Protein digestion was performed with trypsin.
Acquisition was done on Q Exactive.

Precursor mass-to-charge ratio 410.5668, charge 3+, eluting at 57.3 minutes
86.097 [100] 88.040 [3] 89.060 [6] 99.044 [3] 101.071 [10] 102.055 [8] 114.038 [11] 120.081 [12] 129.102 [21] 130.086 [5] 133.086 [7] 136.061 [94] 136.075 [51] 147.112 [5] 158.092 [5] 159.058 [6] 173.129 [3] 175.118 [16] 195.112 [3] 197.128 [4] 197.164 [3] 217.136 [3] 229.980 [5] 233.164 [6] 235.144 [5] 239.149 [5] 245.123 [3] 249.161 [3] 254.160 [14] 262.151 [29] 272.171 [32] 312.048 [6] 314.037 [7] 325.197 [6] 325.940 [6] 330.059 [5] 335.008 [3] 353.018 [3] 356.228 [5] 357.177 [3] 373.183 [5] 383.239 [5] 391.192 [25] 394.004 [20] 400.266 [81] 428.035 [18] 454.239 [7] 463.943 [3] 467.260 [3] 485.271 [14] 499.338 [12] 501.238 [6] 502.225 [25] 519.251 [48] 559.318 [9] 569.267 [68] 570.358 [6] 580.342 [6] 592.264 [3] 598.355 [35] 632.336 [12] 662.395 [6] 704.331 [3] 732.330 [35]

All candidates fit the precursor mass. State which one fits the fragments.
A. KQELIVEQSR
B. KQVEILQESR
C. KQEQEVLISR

(B)
Matches among the b and y ions: 4 for A, 8 for B and 2 for C.

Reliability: 0.99
What each peak is:
  175.118 y1+
  262.151 y2+
  391.192 y3+
  519.251 y4+
  632.336 y5+
  356.228 b3+
  485.271 b4+
  598.355 b5+
  158.092 y1-NH3+
  245.123 y2-NH3+
  373.183 y3-H2O+
  501.238 y4-H2O+
  502.225 y4-NH3+
  239.149 b2-H2O+
  120.081 b2-H2O++
  467.260 b4-H2O+
  580.342 b5-H2O+
  570.358 a5+
  357.177 QVE internal
  86.097 L/I immonium
  101.071 Q immonium
  102.055 E immonium
Likely co-fragmented peptide: RPAEDYVPRK, 3+, precursor 410.89. Ions: y1+ 147.112, b2+ 254.160, b3+ 325.197, y3+ 400.266, b4+ 454.239, y4+ 499.338, b5+ 569.267, y5+ 662.395, b6+ 732.330